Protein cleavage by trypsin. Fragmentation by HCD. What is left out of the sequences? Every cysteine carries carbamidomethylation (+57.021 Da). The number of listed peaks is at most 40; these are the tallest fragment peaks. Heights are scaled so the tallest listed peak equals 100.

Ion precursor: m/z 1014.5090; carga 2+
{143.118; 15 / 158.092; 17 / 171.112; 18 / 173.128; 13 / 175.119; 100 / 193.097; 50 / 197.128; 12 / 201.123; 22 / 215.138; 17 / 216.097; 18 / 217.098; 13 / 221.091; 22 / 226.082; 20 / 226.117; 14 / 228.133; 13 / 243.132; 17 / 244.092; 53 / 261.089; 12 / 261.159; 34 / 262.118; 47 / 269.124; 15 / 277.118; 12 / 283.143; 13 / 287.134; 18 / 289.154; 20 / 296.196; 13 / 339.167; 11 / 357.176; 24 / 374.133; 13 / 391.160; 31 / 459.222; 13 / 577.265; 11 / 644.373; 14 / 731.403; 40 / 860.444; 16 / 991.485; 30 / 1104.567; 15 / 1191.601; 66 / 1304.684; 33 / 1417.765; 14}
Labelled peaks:
y1 +R 175.12
y6 644.37
y7 +S 731.40
y8 +E 860.44
y9 +M 991.49
y10 +L 1104.57
y11 +S 1191.60
y12 +I 1304.68
y13 +L 1417.77
b2 +GY 221.09
y1-NH3 158.09
y2-NH3 287.13
a2 193.10
internal-GL-CO 143.12
internal-GL 171.11
internal-IS-CO 173.13
internal-IS 201.12
internal-EL-CO 215.14
internal-NE-CO 216.10
internal-NE-H2O 226.08
internal-GLG 228.13
internal-EL 243.13
internal-NE 244.09
internal-ME 261.09
internal-FN 262.12
internal-NEL-H2O 339.17
internal-NEL 357.18
internal-FNE 391.16
Putative peptide: GYFNELISLMESGLGLER
Probability correct: 99%
Monoisotopic mass: 2027.0034 Da
Precursor mass error: +0.0 ppm
Share of listed intensity explained: 81%
Backbone bonds with an ion: 10 of 17
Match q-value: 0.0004
Precursor neutral mass: 2027.003 Da
Stretches of unproven order: G1-Y2, F3-E5, G13-E17